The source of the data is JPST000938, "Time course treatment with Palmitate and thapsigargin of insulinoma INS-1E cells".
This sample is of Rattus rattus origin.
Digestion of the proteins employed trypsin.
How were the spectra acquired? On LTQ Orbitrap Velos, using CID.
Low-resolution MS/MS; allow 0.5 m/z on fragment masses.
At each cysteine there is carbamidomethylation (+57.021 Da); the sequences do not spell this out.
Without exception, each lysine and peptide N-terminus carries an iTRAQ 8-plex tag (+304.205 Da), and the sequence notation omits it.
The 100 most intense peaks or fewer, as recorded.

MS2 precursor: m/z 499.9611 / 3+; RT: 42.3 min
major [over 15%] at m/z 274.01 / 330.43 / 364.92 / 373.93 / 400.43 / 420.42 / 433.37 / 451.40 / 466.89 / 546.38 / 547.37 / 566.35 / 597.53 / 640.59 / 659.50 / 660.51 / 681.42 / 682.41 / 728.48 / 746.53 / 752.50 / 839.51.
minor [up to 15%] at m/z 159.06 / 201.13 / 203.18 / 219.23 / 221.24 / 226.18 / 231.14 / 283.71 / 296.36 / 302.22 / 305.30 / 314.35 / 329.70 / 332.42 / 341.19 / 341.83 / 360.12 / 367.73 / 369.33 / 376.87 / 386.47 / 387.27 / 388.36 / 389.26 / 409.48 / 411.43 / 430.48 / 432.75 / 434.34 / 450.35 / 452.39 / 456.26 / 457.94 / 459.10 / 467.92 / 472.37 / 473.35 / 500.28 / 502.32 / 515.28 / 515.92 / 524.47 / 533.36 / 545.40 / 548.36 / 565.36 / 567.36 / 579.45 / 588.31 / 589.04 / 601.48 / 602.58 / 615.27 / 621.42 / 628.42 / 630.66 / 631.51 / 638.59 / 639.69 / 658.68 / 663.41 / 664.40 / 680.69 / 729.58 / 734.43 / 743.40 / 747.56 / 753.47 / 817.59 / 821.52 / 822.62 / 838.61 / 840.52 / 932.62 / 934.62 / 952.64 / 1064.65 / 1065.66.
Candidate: QILSADDK, probability 0.99
Modified residues: only the fixed ones
Formula: C51[13C]14H112N16[15N]2O21
Calculated monoisotopic mass: 1496.8660 Da
Explained intensity: 75%
Precursor neutral mass: 1496.861 Da
Residues whose order the peaks leave open: none
Fragment matches: 330.43 = b3²⁺, 364.92 = b4-H2O²⁺, 373.93 = b4²⁺, 376.87 = y4²⁺, 400.43 = b5-H2O²⁺, 420.42 = y5²⁺, 433.37 = b1, 451.40 = y1, 452.39 = y1 isotope, 457.94 = b6-H2O²⁺, 466.89 = b6²⁺, 524.47 = b7²⁺ or y7-H2O²⁺, 533.36 = y7²⁺, 546.38 = b2, 547.37 = b2 isotope, 566.35 = y2, 567.36 = y2 isotope, 631.51 = a3, 659.50 = b3, 660.51 = b3 isotope, 663.41 = y3-H2O, 664.40 = y3-H2O isotope, 681.42 = y3, 682.41 = y3 isotope, 728.48 = b4-H2O, 729.58 = b4-H2O isotope, 746.53 = b4, 747.56 = b4 isotope, 752.50 = y4, 753.47 = y4 isotope, 817.59 = b5, 821.52 = y5-H2O, 822.62 = y5-H2O isotope, 839.51 = y5, 840.52 = y5 isotope, 932.62 = b6, 952.64 = y6